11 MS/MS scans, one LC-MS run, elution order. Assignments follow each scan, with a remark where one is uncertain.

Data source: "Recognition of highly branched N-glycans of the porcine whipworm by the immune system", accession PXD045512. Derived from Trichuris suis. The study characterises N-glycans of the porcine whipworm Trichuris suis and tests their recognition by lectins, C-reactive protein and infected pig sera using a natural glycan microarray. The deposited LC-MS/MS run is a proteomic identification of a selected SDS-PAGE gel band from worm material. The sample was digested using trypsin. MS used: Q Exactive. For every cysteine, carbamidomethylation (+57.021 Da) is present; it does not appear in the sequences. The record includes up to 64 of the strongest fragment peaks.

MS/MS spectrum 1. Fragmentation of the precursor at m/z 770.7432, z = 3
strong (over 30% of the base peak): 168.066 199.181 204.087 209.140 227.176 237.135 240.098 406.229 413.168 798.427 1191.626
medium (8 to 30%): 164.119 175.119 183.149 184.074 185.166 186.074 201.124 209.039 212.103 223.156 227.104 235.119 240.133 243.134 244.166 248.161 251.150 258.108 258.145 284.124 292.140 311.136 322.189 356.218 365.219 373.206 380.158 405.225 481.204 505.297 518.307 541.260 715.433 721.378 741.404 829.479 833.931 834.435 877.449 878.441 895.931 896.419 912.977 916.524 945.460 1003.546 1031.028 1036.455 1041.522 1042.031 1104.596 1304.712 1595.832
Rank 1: IIEQASAPGHLSTSSGGPLVGTTK at M+2
Confidence: good
Backbone bonds with an ion: 17 of 23
Taxon: Trichuris suis
Ion assignments: 248.161 = y2; 406.229 = y4; 505.297 = y5; 715.433 = y7; 829.479 = y9; 916.524 = y10; 1003.546 = y11; 1104.596 = y12; 1191.626 = y13; 1304.712 = y14; 721.378 = y15^2; 1595.832 = y17; 798.427 = y17^2; 833.931 = y18^2; 877.449 = y19^2; 912.977 = y20^2; 1041.522 = y22^2; 227.176 = b2; 356.218 = b3; 1031.028 = b22^2; 199.181 = a2; 201.124 = internal-LS; 212.103 = internal-GGP; 223.156 = internal-HL-28; 240.098 = internal-EQ-18; 240.133 = internal-VGT-18; 243.134 = internal-IE; 251.150 = internal-HL; 258.108 = internal-EQ; 258.145 = internal-VGT; 292.140 = internal-PGH; 405.225 = internal-PGHL; 834.435 = y18^2 M+1; 1042.031 = y22^2 M+1

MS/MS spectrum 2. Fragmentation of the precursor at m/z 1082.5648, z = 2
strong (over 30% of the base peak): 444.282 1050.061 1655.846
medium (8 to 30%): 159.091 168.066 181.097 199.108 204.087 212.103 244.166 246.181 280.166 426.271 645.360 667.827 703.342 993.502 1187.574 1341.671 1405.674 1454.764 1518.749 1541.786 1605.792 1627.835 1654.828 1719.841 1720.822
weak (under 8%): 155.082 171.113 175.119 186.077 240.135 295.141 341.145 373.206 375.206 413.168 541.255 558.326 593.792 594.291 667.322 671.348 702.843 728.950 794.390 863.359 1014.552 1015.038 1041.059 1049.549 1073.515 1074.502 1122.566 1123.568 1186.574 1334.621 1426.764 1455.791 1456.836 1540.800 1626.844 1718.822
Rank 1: MAQM[+15.9949]N[+0.9840]DRPIIFALSNPTVK at M+1
Confidence: speculative
Alternative assignments: M[+15.9949]AQMNDRPIIFALSNPTVK at M+2, speculative; MAQM[+15.9949]NDRPIIFALSNPTVK at M+2, speculative; MAQ[+0.9840]M[+15.9949]NDRPIIFALSNPTVK at M+1, speculative
Ion assignments (top candidate): 246.181 = y2; 444.282 = y4; 558.326 = y5; 645.360 = y6; 1074.502 = b9; 1187.574 = b10; 594.291 = b10^2; 1334.621 = b11; 667.827 = b11^2; 1405.674 = b12; 703.342 = b12^2; 1518.749 = b13; 1605.792 = b14; 1719.841 = b15; 426.271 = y4-18; 1123.568 = b10-64; 1341.671 = b12-64; 1454.764 = b13-64; 1541.786 = b14-64; 794.390 = b14-18^2; 1655.846 = b15-64; 1050.061 = precursor-64^2

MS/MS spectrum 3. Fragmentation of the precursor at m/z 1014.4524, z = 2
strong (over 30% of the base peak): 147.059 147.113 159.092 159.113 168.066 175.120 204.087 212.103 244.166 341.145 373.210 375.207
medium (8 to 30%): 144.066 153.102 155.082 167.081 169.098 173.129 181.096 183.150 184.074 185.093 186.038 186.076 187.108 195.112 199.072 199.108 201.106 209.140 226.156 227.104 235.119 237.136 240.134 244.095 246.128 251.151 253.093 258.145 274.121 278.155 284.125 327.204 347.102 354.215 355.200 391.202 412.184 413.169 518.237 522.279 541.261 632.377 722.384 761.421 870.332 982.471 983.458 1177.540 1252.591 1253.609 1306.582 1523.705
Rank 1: SVQSGNM[+15.9949]EDDWEFLQPK at M+2
Confidence: good
Backbone bonds with an ion: 5 of 16
Taxon: Trichuris suis
Ion assignments: 147.113 = y1; 244.166 = y2; 632.377 = y5; 761.421 = y6; 187.108 = b2; 226.156 = y2-18; 354.215 = y3-18; 355.200 = y3-17; 169.098 = b2-18; 159.113 = a2; 159.092 = immonium W

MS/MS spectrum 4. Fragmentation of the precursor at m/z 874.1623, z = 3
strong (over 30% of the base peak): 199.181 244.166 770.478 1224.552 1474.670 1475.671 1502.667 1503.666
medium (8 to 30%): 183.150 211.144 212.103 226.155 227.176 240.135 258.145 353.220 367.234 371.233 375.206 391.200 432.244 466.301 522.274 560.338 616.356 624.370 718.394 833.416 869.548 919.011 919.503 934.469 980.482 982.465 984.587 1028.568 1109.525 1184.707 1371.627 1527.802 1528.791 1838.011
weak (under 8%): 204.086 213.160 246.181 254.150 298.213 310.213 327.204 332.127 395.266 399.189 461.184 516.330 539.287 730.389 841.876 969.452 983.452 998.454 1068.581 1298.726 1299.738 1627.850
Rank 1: LIASVIGQPLVN[+0.9840]DNSIDVPLKGEVK at M+1
Confidence: fair
Alternative assignments: LIASVIGQPLVNDN[+0.9840]SIDVPLKGEVK at M+1, speculative
Ion assignments (top candidate): 246.181 = y2; 432.244 = y4; 560.338 = y5; 770.478 = y7; 869.548 = y8; 984.587 = y9; 1184.707 = y11; 1298.726 = y12; 1528.791 = y14; 1627.850 = y15; 1838.011 = y17; 919.503 = y17^2; 1068.581 = y20^2; 227.176 = b2; 298.213 = b3; 367.234 = b4-18; 466.301 = b5-18; 199.181 = a2; 240.135 = internal-ASV-18; 258.145 = internal-ASV; 310.213 = internal-PLV; 624.370 = internal-PLKGEV; 1299.738 = y12 M+1

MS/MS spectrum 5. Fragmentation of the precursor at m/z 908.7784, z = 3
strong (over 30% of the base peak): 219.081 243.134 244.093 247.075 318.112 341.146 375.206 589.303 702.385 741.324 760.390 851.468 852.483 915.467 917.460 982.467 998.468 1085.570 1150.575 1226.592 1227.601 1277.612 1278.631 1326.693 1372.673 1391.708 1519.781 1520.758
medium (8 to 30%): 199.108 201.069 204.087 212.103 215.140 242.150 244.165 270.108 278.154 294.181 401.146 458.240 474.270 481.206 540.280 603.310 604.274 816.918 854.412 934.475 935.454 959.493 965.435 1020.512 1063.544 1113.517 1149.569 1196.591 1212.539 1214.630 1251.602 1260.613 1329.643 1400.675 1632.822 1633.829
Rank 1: MDATANELEEVKIQSFPTIM[+15.9949]YFK at M+3
Confidence: tentative
Alternative assignments: MDATANELEEVKIQ[+0.9840]SFPTIM[+15.9949]YFK at M+2, tentative
Taxon: Trichuris suis
Ion assignments (top candidate): 294.181 = y2; 604.274 = y4; 915.467 = y7; 458.240 = y7^2; 1149.569 = y9; 1277.612 = y10; 247.075 = b2; 318.112 = b3; 540.280 = y4-64; 851.468 = y7-64; 1085.570 = y9-64; 1260.613 = y10-17; 401.146 = b4-18; 219.081 = a2; 1150.575 = y9 M+1

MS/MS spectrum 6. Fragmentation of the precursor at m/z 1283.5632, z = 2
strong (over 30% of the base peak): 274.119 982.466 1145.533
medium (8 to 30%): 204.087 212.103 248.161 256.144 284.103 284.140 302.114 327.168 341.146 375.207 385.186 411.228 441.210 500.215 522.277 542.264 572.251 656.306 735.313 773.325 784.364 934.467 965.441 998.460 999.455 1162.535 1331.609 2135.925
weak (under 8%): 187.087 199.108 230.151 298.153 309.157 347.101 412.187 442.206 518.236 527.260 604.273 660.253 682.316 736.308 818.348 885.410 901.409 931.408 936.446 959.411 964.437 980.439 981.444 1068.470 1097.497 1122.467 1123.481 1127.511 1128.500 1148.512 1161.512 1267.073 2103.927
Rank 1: LPDGNYPSAACSADYYVCSGGLAR at M+2
Confidence: tentative
Alternative assignments: LPDGN[+0.9840]YPSAACSADYYVCSGGLAR at M+1, speculative
Ion assignments (top candidate): 982.466 = y9; 1145.533 = y10; 1331.609 = y12; 965.441 = y9-17; 1127.511 = y10-18; 1128.500 = b11-18; 327.168 = internal-PSAA

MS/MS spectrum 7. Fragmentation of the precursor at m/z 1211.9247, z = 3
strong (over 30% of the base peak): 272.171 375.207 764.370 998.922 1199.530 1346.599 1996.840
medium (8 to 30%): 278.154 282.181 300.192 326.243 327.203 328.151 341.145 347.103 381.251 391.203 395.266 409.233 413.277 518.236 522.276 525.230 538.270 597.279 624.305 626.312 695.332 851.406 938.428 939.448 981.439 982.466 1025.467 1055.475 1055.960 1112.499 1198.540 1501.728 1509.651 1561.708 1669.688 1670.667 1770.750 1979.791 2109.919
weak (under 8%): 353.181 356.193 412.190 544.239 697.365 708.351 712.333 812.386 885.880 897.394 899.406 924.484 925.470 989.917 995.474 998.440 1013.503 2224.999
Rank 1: LVLSVSN[+0.9840]NNLVQQILPETCYFSSSSSPEEHPR at M+1
Confidence: speculative
Alternative assignments: LVLSVSNNN[+0.9840]LVQQILPETCYFSSSSSPEEHPR at M+1, speculative; LVLSVSNN[+0.9840]NLVQQILPETCYFSSSSSPEEHPR at M+1, speculative; LVLSVSNNNLVQQILPETCYFSSSSSPEEHPR at M+2, speculative
Ion assignments (top candidate): 272.171 = y2; 409.233 = y3; 538.270 = y4; 764.370 = y6; 851.406 = y7; 938.428 = y8; 1025.467 = y9; 1112.499 = y10; 1199.530 = y11; 1346.599 = y12; 1509.651 = y13; 1669.688 = y14; 1770.750 = y15; 885.880 = y15^2; 1996.840 = y17; 998.922 = y17^2; 2109.919 = y18; 1055.475 = y18^2; 326.243 = b3; 413.277 = b4; 1979.791 = y17-17; 989.917 = y17-18^2; 395.266 = b4-18; 697.365 = b7-17; 924.484 = b9-18; 925.470 = b9-17; 282.181 = internal-VLS-18; 300.192 = internal-VLS; 327.203 = internal-NLV; 328.151 = internal-PET; 356.193 = internal-VQQ

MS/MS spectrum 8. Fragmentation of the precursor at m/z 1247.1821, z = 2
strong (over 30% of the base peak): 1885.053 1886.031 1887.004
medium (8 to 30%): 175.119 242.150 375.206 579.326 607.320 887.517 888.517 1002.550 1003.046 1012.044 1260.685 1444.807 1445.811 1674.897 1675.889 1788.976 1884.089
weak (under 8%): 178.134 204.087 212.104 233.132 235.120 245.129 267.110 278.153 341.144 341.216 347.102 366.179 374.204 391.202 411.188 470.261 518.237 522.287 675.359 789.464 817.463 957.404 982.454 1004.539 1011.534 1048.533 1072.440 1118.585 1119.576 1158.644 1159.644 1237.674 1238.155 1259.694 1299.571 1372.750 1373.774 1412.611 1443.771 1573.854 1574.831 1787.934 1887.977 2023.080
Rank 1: LQVEHPITEAITGVDLVQQMIR at M+3
Confidence: firm
Backbone bonds with an ion: 13 of 21
Ion assignments: 175.119 = y1; 675.359 = y5; 887.517 = y7; 1002.550 = y8; 1158.644 = y10; 1259.694 = y11; 1372.750 = y12; 1443.771 = y13; 242.150 = b2; 341.216 = b3; 470.261 = b4; 607.320 = b5; 817.463 = b7; 1118.585 = b10; 579.326 = a5; 789.464 = a7; 888.517 = y7 M+1; 1159.644 = y10 M+1

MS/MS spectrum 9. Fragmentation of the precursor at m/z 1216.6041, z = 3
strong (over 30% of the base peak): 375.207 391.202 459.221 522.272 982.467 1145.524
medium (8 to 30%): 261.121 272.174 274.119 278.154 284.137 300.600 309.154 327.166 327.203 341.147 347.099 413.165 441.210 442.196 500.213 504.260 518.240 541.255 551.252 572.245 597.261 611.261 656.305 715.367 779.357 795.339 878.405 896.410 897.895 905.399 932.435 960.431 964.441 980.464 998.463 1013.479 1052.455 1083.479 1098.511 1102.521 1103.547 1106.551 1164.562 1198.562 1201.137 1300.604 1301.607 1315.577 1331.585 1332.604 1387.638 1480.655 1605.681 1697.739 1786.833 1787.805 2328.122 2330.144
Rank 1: AFVQQLSETN[+0.9840]TVPLFLAGDLNSPSHLDWTTDTK at M+1
Confidence: speculative
Alternative assignments: AFVQQ[+0.9840]LSETNTVPLFLAGDLNSPSHLDWTTDTK at M+1, speculative; AFVQ[+0.9840]QLSETNTVPLFLAGDLNSPSHLDWTTDTK at M+1, speculative; AFVQQLSETNTVPLFLAGDLNSPSHLDWTTDTK at M+2, speculative
Ion assignments (top candidate): 1300.604 = y11; 1387.638 = y12; 1786.833 = y16; 2328.122 = y21; 1164.562 = y21^2; 1098.511 = y9-18; 1301.607 = b12-18; 2330.144 = b22-17

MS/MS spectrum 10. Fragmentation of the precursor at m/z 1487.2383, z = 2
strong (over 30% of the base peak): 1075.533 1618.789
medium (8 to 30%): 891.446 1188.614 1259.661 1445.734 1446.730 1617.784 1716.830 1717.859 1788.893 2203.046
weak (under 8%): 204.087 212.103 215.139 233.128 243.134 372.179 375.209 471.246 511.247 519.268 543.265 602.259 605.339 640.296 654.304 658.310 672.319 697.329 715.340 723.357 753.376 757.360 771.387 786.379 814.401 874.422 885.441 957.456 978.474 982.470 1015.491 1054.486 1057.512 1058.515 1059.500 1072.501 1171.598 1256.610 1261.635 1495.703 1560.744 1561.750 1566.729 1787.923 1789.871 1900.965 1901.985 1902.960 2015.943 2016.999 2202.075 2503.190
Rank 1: IEEVGSGVWDLAVGDWAIPSPAGFGTWR at M+1
Confidence: firm
Backbone bonds with an ion: 18 of 27
Taxon: Trichuris suis
Ion assignments: 519.268 = y4; 723.357 = y6; 891.446 = y8; 978.474 = y9; 1075.533 = y10; 1188.614 = y11; 1259.661 = y12; 1445.734 = y13; 1560.744 = y14; 1617.784 = y15; 1716.830 = y16; 1900.965 = y18; 2202.075 = y20; 243.134 = b2; 372.179 = b3; 471.246 = b4; 672.319 = b7; 771.387 = b8; 957.456 = b9; 1072.501 = b10; 1256.610 = b12; 874.422 = y8-17; 1057.512 = y10-18; 1058.515 = y10-17; 1171.598 = y11-17; 885.441 = y17-18^2; 654.304 = b7-18; 753.376 = b8-18; 1054.486 = b10-18; 215.139 = a2; 1446.730 = y13 M+1; 1561.750 = y14 M+1; 1618.789 = y15 M+1

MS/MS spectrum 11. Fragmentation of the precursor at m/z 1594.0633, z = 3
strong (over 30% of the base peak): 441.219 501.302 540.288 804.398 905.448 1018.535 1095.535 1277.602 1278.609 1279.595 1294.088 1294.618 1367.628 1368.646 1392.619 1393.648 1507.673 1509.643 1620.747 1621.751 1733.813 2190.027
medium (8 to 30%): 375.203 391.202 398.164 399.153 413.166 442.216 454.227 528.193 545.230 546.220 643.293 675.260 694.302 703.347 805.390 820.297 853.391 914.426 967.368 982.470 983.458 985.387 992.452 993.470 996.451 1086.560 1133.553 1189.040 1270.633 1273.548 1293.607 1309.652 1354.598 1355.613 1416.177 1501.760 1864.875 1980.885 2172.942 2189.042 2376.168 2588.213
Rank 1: GETEEEYFW[+15.9949]CIEQTIIFPDGQPLNMILDDGSDLTTYVHER at M+3
Confidence: fair
Alternative assignments: GETEEEYFWCIEQTIIFP[+15.9949]DGQPLNMILDDGSDLTTYVHER at M+3, speculative; GETEEEYFWCIEQTIIFPDGQPLNM[+15.9949]ILDDGSDLTTYVHER at M+3, speculative
Taxon: Trichuris suis
Ion assignments (top candidate): 441.219 = y3; 540.288 = y4; 703.347 = y5; 804.398 = y6; 905.448 = y7; 1018.535 = y8; 1133.553 = y9; 1277.602 = y11; 1392.619 = y12; 1507.673 = y13; 1620.747 = y14; 1733.813 = y15; 1864.875 = y16; 2189.042 = y19; 1293.607 = y23^2; 675.260 = b6; 985.387 = b8; 399.153 = b4-18; 528.193 = b5-18; 820.297 = b7-18; 967.368 = b8-18; 398.164 = internal-PDGQ; 1278.609 = y11 M+1; 1621.751 = y14 M+1; 2190.027 = y19 M+1